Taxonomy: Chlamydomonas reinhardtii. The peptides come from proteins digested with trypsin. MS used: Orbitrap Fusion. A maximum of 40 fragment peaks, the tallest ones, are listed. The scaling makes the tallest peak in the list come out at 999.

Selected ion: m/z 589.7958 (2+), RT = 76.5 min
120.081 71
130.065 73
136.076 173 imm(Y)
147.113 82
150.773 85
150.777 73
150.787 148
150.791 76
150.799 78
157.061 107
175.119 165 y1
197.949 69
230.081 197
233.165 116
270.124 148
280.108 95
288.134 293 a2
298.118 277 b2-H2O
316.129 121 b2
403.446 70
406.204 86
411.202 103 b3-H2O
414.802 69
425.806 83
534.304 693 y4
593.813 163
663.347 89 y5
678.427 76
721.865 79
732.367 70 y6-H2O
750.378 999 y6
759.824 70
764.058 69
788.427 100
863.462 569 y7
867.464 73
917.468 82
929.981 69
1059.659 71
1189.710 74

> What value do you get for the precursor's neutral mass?
Mass (neutral) 1177.577 Da, computed as (m/z − 1.00728) × 2.

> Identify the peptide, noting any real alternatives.
EWISEPYVR
Posterior probability: 99%